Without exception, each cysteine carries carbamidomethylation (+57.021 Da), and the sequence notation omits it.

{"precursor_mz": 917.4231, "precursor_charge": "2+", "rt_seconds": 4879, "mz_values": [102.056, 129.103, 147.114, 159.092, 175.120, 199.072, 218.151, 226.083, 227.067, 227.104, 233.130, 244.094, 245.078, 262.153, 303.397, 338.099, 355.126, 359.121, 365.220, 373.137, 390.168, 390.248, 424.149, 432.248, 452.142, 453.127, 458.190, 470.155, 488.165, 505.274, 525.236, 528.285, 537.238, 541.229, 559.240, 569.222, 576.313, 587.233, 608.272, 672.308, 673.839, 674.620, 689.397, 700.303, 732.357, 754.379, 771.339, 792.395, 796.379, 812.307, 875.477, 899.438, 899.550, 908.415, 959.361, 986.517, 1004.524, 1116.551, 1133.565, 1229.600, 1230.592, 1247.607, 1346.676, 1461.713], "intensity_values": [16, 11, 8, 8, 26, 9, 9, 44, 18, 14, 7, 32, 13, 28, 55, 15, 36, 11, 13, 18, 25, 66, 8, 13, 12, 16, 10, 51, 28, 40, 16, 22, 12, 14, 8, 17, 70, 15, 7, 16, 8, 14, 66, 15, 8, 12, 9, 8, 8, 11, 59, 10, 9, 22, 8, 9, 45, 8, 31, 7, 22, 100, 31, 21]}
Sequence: ENEDVNEEWLADKSR, firm, 99%
PTMs: none
Precursor mass error: +7.6 ppm
Bond coverage: 13 of 14
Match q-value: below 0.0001
Observed mass: 1832.832 Da
Order not fixed by the main ion series: E1-N2
Explained peaks: {"a1": 102.06, "imm. W": 159.09, "y1": 175.12, "b2-H2O": 226.08, "b2-NH3": 227.07, "b2": 244.09, "internal-ED": 245.08, "y2": 262.15, "b3-H2O": 355.13, "internal-NED": 359.12, "b3": 373.14, "y3": 390.25, "internal-NEDV": 458.19, "b4-H2O": 470.16, "b4": 488.17, "y4": 505.27, "a5": 559.24, "b5-H2O": 569.22, "y5": 576.31, "b5": 587.23, "y11++": 673.84, "y6": 689.40, "b7-H2O": 812.31, "y7": 875.48, "p-H2O++": 908.42, "b8": 959.36, "y8-H2O": 986.52, "y8": 1004.52, "y9": 1133.57, "y10-H2O": 1229.60, "y10": 1247.61, "y11": 1346.68, "y12": 1461.71}

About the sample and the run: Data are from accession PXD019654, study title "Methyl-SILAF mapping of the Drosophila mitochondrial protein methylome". The material is from Drosophila melanogaster. Digestion of the proteins employed trypsin. The method of fragmentation was HCD.